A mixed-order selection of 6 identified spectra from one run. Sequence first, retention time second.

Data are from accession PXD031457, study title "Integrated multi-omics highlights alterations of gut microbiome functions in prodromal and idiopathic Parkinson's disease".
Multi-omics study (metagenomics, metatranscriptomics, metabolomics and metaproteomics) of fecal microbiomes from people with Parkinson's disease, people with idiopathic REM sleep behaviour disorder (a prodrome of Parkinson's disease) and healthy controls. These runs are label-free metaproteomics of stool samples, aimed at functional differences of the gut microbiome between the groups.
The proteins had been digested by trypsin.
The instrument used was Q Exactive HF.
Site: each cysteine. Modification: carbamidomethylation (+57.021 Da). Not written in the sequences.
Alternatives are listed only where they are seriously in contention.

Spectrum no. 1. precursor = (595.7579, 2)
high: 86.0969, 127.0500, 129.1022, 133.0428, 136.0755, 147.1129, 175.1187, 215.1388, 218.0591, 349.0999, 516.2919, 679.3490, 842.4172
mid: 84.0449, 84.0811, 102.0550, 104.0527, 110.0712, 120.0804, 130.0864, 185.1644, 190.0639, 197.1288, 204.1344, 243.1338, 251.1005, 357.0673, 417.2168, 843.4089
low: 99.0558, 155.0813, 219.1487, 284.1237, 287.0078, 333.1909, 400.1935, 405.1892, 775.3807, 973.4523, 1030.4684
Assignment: CGMYYVNQR [99%]
Peak assignments: 175.1187 y1; 417.2168 y3; 516.2919 y4; 679.3490 y5; 842.4172 y6; 973.4523 y7; 1030.4684 y8; 218.0591 b2; 349.0999 b3; 400.1935 y3-NH3; 133.0428 a1; 190.0639 a2; 84.0449 Q-NH3 immonium; 104.0527 M immonium; 136.0755 Y immonium
RT (min): 44.4

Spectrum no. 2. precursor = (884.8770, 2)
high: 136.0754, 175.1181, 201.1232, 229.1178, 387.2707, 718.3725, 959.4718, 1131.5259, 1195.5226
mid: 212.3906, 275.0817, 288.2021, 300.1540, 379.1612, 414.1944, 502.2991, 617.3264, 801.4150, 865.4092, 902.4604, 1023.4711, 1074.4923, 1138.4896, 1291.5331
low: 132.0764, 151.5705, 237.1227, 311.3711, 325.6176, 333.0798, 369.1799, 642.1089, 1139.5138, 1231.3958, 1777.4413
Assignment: DLANCGDGTM(ox)TDDVIR [99%]
Peak assignments: 175.1181 y1; 288.2021 y2; 387.2707 y3; 502.2991 y4; 617.3264 y5; 718.3725 y6; 865.4092 y7; 1023.4711 y9; 1138.4896 y10; 1195.5226 y11; 229.1178 b2; 300.1540 b3; 414.1944 b4; 902.4604 y8-CH4SO; 959.4718 y9-CH4SO; 1131.5259 y11-CH4SO; 201.1232 a2; 275.0817 int NC
RT (min): 53.2

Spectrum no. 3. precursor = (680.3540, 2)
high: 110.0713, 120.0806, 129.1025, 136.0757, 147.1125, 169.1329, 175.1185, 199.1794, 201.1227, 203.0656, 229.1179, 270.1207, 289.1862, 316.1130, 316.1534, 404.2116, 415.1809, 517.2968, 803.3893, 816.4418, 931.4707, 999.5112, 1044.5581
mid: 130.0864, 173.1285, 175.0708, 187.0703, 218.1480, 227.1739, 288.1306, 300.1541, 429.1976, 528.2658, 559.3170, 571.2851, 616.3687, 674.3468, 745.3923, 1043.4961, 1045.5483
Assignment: SDIIDAEVLDAAK [99%]
Peak assignments: 147.1125 y1; 218.1480 y2; 289.1862 y3; 404.2116 y4; 517.2968 y5; 616.3687 y6; 816.4418 y8; 931.4707 y9; 1044.5581 y10; 203.0656 b2; 316.1534 b3; 129.1025 y1-H2O; 130.0864 y1-NH3; 201.1227 y2-NH3; 175.0708 a2; 187.0703 int DA; 199.1794 int II-CO; 227.1739 int II; 229.1179 int DI; 300.1541 int IDA; 316.1130 int DAE; 415.1809 int DAEV; 429.1976 int IDAE
RT (min): 83.2

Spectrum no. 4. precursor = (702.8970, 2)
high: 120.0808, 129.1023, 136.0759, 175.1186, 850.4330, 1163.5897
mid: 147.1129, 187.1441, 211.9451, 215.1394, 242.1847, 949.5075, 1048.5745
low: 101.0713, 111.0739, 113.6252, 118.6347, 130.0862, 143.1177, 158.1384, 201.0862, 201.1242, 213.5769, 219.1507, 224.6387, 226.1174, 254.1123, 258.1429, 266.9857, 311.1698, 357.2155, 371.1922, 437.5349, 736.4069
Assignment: LKDVVNGYVLER [99%]
Peak assignments: 175.1186 y1; 736.4069 y6; 850.4330 y7; 949.5075 y8; 1048.5745 y9; 1163.5897 y10; 242.1847 b2; 357.2155 b3; 136.0759 Y immonium
RT (min): 65.9

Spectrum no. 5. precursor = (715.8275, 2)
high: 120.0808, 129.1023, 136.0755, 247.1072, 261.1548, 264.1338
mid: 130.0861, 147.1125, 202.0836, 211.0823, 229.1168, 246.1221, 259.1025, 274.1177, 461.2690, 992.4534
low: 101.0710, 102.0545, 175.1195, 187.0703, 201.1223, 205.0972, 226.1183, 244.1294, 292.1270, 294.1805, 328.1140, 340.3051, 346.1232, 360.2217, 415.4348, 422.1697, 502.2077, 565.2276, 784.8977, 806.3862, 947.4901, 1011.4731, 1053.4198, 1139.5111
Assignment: QYFGETDETVNK [99%]
Peak assignments: 147.1125 y1; 261.1548 y2; 360.2217 y3; 461.2690 y4; 806.3862 y7; 992.4534 y9; 1139.5111 y10; 292.1270 b2; 129.1023 y1-H2O; 130.0861 y1-NH3; 244.1294 y2-NH3; 274.1177 b2-H2O; 422.1697 b3-NH3; 1053.4198 b9-H2O; 101.0710 a1; 264.1338 a2; 187.0703 int GE; 201.1223 int TV; 205.0972 int FG; 328.1140 int ETD-H2O; 346.1232 int ETD; 102.0545 E immonium; 120.0808 F immonium; 136.0755 Y immonium
RT (min): 46.1

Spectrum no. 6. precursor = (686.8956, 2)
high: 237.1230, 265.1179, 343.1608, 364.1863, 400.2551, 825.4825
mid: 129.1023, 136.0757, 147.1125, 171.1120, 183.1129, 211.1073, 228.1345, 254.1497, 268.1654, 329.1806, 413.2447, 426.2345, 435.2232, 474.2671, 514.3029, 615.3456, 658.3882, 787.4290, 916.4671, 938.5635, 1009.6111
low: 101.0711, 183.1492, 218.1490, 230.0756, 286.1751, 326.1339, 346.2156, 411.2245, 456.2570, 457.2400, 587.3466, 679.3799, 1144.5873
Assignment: TYVALPITNPGVK [99%]
Peak assignments: 147.1125 y1; 400.2551 y4; 514.3029 y5; 615.3456 y6; 825.4825 y8; 413.2447 y8^2; 938.5635 y9; 1009.6111 y10; 265.1179 b2; 364.1863 b3; 435.2232 b4; 129.1023 y1-H2O; 286.1751 y3-NH3; 237.1230 a2; 171.1120 int VA; 254.1497 int PGV; 329.1806 int ITN; 426.2345 int PITN; 136.0757 Y immonium
Another precursor seems to contribute: LNDLEEALQQAK (2+, m/z 686.36): 218.1490 y2; 228.1345 b2; 343.1608 b3; 474.2671 y4; 587.3466 y5; 658.3882 y6; 787.4290 y7; 916.4671 y8; 1144.5873 y10
RT (min): 80.2